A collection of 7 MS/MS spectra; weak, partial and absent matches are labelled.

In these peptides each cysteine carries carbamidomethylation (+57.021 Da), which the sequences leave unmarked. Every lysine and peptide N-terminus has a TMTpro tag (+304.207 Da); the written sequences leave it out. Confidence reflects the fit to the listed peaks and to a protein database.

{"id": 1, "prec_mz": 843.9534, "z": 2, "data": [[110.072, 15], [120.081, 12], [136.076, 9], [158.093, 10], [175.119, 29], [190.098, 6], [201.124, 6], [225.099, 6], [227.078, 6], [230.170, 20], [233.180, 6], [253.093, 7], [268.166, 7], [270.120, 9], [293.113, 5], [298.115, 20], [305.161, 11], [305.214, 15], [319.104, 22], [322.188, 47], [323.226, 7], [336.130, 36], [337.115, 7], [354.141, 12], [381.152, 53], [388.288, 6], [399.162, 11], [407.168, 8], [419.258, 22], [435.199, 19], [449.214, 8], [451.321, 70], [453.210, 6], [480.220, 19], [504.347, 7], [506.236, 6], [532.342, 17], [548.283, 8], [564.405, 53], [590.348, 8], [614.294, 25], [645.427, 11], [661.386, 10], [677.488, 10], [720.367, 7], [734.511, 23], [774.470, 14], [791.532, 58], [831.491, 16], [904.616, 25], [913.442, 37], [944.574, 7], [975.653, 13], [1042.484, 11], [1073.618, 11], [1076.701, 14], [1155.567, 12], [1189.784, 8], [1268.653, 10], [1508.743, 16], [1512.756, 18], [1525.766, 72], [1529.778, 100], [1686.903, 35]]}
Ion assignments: y(1) 175.119 | y(2) 322.188 | y(4) 614.294 | y(7) 913.442 | y(8) 1042.484 | y(9) 1155.567 | y(10) 1268.653 | b(1) 419.258 | b(2) 532.342 | b(3) 645.427 | b(4) 774.470 | b(5) 831.491 | b(6) 944.574 | b(7) 1073.618 | y(1)-NH3 158.093 | y(2)-NH3 305.161 | a(2) 504.347 | prec 1686.903 | Imm-F 120.081 | Imm-Y 136.076 | intact tag 305.214
Possible sequences:
  NLIEGLEYEFR (prob. 99%)
Explained intensity: 30%
Bonds covered: 9 of 10
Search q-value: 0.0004
Protein: Titin (TTN, Q8WZ42)
Taxon: Homo sapiens
Neutral mass: 1685.892 Da

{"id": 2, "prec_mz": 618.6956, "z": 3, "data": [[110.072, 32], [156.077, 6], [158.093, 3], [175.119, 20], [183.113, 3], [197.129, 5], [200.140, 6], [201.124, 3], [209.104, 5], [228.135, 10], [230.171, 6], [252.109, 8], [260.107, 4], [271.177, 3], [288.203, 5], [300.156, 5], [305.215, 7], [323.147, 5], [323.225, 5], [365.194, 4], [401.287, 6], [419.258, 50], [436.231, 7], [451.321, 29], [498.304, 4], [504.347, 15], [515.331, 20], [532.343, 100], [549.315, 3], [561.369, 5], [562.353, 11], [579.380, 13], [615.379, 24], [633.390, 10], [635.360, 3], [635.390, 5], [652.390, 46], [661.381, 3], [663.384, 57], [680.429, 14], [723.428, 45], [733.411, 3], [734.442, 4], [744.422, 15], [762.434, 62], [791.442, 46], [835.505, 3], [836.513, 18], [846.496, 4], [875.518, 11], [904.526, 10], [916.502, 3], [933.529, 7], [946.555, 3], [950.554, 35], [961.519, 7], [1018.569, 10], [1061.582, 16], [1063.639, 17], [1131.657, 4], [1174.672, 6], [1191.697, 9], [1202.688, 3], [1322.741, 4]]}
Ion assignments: y(1) 175.119 | y(2) 288.203 | y(3) 401.287 | y(4) 515.331 | y(5) 652.390 | y(6) 723.428 | y(7) 836.513 | y(8) 950.554 | y(9) 1063.639 | y(10) 1191.697 | y(11) 1322.741 | b(1) 419.258 | b(2) 532.343 | b(3) 663.384 | b(4) 791.442 | b(5) 904.526 | b(6) 1018.569 | b(7) 1131.657 | b(8) 1202.688 | y(1)-NH3 158.093 | y(2)-NH3 271.177 | y(4)-NH3 498.304 | y(5)-NH3 635.360 | y(8)-NH3 933.529 | y(10)-NH3 1174.672 | a(2) 504.347 | a(3) 635.390 | internal LN-CO 200.140 | internal AH 209.104 | internal LN 228.135 | internal HN 252.109 | internal MQ 260.107 | internal AHN 323.147 | internal HNI 365.194 | internal NLAH 436.231 | Imm-H 110.072 | intact tag 305.215
Possible sequences:
  NLMQLNLAHNILR (prob. 99%)
Explained intensity: 70%
Bonds covered: 12 of 12
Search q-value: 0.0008
Protein: Prolargin (PRELP, P51888)
Taxon: Homo sapiens
Neutral mass: 1853.065 Da

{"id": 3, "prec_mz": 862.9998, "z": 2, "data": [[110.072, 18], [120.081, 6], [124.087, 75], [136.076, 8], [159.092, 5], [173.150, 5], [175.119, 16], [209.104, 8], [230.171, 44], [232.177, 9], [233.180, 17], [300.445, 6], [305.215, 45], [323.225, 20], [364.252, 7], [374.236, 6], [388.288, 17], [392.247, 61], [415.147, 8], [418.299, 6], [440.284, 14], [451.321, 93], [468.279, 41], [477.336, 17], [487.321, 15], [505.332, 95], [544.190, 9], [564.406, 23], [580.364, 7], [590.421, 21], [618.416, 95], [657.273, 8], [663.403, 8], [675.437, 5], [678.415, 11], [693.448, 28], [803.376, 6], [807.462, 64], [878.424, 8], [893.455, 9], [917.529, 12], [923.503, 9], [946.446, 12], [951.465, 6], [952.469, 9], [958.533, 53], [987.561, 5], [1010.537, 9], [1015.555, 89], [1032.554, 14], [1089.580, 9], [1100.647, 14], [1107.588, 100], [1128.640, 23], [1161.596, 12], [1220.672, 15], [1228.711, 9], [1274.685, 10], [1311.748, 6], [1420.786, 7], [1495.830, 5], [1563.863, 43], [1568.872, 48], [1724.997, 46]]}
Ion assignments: y(1) 451.321 | y(2) 564.406 | y(3) 693.448 | y(5) 923.503 | y(6) 1010.537 | y(7) 1107.588 | y(8) 1220.672 | b(1) 392.247 | b(2) 505.332 | b(3) 618.416 | b(6) 917.529 | b(7) 1032.554 | b(8) 1161.596 | b(9) 1274.685 | y(3)-H2O 675.437 | y(7)-H2O 1089.580 | b(2)-H2O 487.321 | a(1) 364.252 | a(2) 477.336 | a(3) 590.421 | prec 1724.997 | internal PSDD 415.147 | internal PSDDE 544.190 | internal PSDDEL 657.273 | intact tag 305.215
Possible sequences:
  SLLPSDDELK (prob. 99%)
Explained intensity: 50%
Bonds covered: 9 of 9
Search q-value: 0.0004
Protein: Peptide-N(4)-(N-acetyl-beta-glucosaminyl)asparagine amidase (NGLY1, Q96IV0)
Taxon: Homo sapiens
Neutral mass: 1723.985 Da

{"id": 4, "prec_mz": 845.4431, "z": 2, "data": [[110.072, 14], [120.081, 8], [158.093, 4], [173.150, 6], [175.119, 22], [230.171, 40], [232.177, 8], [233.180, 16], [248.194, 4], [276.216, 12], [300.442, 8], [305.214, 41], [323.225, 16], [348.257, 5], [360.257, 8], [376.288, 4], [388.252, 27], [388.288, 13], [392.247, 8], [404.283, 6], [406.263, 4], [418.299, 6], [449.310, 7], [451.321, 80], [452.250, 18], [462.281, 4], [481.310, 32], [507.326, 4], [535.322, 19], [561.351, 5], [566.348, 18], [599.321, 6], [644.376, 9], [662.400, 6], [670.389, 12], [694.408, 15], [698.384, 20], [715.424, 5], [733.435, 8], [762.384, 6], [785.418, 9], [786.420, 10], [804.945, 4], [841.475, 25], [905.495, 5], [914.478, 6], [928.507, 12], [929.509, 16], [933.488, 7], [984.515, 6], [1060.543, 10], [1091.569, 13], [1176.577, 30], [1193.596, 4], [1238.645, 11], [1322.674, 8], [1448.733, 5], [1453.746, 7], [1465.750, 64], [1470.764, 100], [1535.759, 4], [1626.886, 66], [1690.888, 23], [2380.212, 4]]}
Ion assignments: y(1) 451.321 | y(2) 566.348 | y(3) 694.408 | y(4) 841.475 | y(5) 928.507 | y(6) 1091.569 | y(7) 1238.645 | b(1) 452.250 | b(2) 599.321 | b(3) 762.384 | b(2)-CH4SO 535.322 | b(3)-CH4SO 698.384 | b(4)-CH4SO 785.418 | b(6)-CH4SO 1060.543 | Imm-F 120.081 | intact tag 305.214
Possible sequences:
  M(+15.99)FYSFQDK (prob. 99%)
Explained intensity: 31%
Bonds covered: 7 of 7
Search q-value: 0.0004
Neutral mass: 1688.872 Da

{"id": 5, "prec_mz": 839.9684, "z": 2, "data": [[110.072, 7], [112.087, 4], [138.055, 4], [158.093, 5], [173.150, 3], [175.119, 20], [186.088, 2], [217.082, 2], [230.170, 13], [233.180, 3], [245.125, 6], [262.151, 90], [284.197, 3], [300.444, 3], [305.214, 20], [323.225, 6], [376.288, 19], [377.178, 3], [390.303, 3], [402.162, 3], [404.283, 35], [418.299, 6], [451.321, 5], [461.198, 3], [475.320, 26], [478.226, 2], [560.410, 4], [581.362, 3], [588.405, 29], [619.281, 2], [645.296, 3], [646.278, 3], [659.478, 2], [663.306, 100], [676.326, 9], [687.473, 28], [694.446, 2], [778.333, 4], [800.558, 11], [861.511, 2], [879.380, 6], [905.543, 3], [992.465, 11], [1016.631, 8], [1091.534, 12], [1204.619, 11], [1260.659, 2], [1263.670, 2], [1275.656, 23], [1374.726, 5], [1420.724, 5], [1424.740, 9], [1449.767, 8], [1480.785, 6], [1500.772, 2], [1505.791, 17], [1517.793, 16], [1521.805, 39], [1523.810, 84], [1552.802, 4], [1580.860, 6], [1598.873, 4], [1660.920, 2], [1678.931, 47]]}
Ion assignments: y(1) 175.119 | y(2) 262.151 | y(3) 377.178 | y(4) 478.226 | y(6) 663.306 | y(7) 778.333 | y(8) 879.380 | y(9) 992.465 | y(10) 1091.534 | y(11) 1204.619 | y(12) 1275.656 | b(1) 404.283 | b(2) 475.320 | b(3) 588.405 | b(4) 687.473 | b(5) 800.558 | b(7) 1016.631 | y(1)-NH3 158.093 | y(2)-NH3 245.125 | y(4)-NH3 461.198 | y(6)-H2O 645.296 | y(6)-NH3 646.278 | a(1) 376.288 | a(3) 560.410 | a(4) 659.478 | prec 1678.931 | internal GQ 186.088 | internal TD 217.082 | internal ALV 284.197 | internal TDGQ 402.162 | Imm-R-NH3 112.087 | intact tag 305.214
Possible sequences:
  VALVITDGQTDSR (prob. 99%)
Explained intensity: 66%
Bonds covered: 11 of 12
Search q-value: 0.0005
Protein: Collagen alpha-1(XXVIII) chain (COL28A1, Q2UY09)
Taxon: Homo sapiens
Neutral mass: 1677.922 Da

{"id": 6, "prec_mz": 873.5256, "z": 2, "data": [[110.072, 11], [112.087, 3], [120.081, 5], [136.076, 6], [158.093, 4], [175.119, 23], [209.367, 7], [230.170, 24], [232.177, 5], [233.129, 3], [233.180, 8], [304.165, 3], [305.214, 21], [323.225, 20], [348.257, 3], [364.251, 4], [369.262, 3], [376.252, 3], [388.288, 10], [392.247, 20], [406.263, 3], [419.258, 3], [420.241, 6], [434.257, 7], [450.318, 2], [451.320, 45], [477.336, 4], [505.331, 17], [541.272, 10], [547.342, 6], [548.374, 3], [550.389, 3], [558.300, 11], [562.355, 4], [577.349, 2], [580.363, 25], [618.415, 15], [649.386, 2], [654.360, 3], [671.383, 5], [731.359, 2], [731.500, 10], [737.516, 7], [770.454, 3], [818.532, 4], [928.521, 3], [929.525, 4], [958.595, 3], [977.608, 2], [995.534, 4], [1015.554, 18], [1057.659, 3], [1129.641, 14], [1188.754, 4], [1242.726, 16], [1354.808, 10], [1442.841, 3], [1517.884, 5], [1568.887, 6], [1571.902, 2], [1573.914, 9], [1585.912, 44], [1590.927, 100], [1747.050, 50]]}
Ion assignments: y(1) 175.119 | y(5) 558.300 | y(6) 671.383 | y(7) 770.454 | y(9) 928.521 | y(10) 1015.554 | y(13) 1354.808 | b(1) 392.247 | b(2) 505.331 | b(3) 618.415 | b(4) 731.500 | b(5) 818.532 | b(9) 1188.754 | y(1)-NH3 158.093 | y(5)-NH3 541.272 | y(6)-NH3 654.360 | b(7)-H2O 958.595 | b(8)-H2O 1057.659 | a(1) 364.251 | a(2) 477.336 | Imm-R-NH3 112.087 | intact tag 305.214
Possible sequences:
  SIILSGTVLPSAQR (prob. 50%)
  SILLSGTVLPSAQR (prob. 50%)
The sequence fits with Ile and with Leu.
Neutral mass: 1745.037 Da

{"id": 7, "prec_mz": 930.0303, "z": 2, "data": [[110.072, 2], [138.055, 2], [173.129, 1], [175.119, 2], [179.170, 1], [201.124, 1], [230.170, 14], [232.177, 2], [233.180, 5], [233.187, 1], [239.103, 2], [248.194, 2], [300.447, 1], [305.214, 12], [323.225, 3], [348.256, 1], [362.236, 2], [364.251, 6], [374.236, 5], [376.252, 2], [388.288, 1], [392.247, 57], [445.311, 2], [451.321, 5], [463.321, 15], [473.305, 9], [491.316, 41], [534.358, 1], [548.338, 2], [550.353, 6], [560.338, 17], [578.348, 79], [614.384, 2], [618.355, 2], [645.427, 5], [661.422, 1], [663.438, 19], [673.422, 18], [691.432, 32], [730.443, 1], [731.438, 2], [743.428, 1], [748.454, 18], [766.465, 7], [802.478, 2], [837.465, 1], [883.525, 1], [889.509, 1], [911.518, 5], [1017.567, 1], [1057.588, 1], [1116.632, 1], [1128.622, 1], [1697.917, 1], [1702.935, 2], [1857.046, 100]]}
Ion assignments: y(1) 451.321 | y(2) 614.384 | y(3) 743.428 | y(6) 1057.588 | y(7) 1128.622 | b(1) 376.252 | b(3) 618.355 | b(4) 731.438 | b(5) 802.478 | b(6) 889.509 | b(7) 1017.567 | b(8) 1116.632 | a(1) 348.256 | intact tag 305.214
Possible sequences:
  ANQLASQVEYK (prob. 90%)
Explained intensity: 6%
Bonds covered: 9 of 10
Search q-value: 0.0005
Protein: Nebulin-related-anchoring protein (NRAP, Q86VF7)
Taxon: Homo sapiens
Neutral mass: 1858.046 Da

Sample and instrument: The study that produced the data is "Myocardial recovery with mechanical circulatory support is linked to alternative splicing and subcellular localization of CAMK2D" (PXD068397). The sample was sourced from Homo sapiens. Peptides were generated by digestion with trypsin. Instrument of acquisition: Q Exactive HF-X. Note that fragments of known charge are reported as if singly charged.